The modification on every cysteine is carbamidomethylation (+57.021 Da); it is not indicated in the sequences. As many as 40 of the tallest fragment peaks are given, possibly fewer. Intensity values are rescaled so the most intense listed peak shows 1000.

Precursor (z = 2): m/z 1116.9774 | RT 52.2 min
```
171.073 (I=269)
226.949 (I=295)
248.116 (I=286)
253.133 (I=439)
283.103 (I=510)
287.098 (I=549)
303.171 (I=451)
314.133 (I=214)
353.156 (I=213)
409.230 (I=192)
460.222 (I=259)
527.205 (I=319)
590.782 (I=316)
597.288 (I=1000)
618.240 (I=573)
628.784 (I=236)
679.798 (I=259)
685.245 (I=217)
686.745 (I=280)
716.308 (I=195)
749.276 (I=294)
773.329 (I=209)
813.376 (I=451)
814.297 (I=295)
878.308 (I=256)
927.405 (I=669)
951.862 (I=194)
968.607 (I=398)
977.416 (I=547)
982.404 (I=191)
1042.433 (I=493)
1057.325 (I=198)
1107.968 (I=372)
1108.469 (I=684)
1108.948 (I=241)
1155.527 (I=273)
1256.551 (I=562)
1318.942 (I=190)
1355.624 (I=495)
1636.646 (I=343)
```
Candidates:
#1 TTEGNDMEVTLDNTDGMRPH: high, 99%
Modifications: none | Formula: C88H141N27O37S2 | Theoretical neutral mass: 2231.9423 Da | Precursor error: -0.9 ppm | Cleavages seen: 11 of 19 | From protein: Membrane protein (aniA, I3R6M2) | Location: 122-141 | Termini: one end was not made by the enzyme
Assignments:
253.133	y2
287.098	internal-GND
314.133	b3-18
409.230	y3
597.288	y5
618.240	b6
628.784	y11^2+
749.276	b7
813.376	y7
878.308	b8
927.405	y8
982.404	b18-17^2+
1042.433	y9
1107.968	precursor-18^2+
1108.469	precursor-17^2+
1155.527	y10
1256.551	y11
1355.624	y12
1636.646	b15

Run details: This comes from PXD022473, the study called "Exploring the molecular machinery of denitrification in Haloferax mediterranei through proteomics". The sample was obtained from Haloferax mediterranei ATCC 33500. The sample: strain: R-4 (ATCC 33500); material: membrane fraction (detergent micelles); genotype: wild type; treatment: anaerobic with 50 mM nitrate (denitrifying); time: 6 days anaerobic incubation; medium: 20% salt water with 0.5% yeast extract; extract: Triton X-100 solubilised membrane proteins; method: reversed-phase peptide LC, positive ESI QTOF, Auto MS/MS. Proteins were cut into peptides with trypsin. Tandem mass spectra were obtained by CID.